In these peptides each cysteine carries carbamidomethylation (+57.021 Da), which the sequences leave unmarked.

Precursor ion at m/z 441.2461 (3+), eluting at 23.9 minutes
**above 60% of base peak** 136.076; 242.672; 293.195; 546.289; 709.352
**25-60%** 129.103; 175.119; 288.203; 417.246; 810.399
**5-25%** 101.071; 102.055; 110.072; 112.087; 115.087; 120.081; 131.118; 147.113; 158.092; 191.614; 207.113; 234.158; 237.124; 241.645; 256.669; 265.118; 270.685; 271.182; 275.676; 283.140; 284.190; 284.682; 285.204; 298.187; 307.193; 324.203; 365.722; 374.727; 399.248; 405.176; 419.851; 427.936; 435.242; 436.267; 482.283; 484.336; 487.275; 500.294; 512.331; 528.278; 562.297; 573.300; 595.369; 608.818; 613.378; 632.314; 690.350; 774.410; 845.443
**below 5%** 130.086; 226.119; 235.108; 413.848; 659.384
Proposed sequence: RKNITYEELR
Posterior probability: 99%
Mods: none | Calculated monoisotopic mass: 1320.7150 Da | Precursor error: +1.1 ppm | Share of listed intensity explained: 50% | Backbone bonds with an ion: 8 of 9 | From protein: OCIA domain-containing protein 1 (OCIAD1, Q9NX40) | Protein positions: 194-203 | Species: Homo sapiens | Precursor neutral mass: 1320.716 Da | Order taken from the database: R1-K2
Peak annotations: 102.055 = imm. E, 112.087 = imm. R-NH3, 136.076 = imm. Y, 158.092 = y1-NH3, 175.119 = y1, 191.614 = b3-NH3++, 237.124 = int TY-CO, 256.669 = b4++, 265.118 = int TY, 285.204 = b2, 288.203 = y2, 298.187 = b5-H2O++, 307.193 = b5++, 399.248 = b3, 417.246 = y3, 435.242 = precursor-H2O+++, 484.336 = a4, 512.331 = b4, 528.278 = y4-H2O, 546.289 = y4, 595.369 = b5-H2O, 613.378 = b5, 709.352 = y5, 810.399 = y6

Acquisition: The sample analysed here came from Homo sapiens. The sample: strain: K562; material: nuclear fraction; extract: total protein; method: nanoLC-MS/MS Q Exactive Plus, data-dependent; fraction: unfractionated. Proteolysis: trypsin. The method of fragmentation was HCD.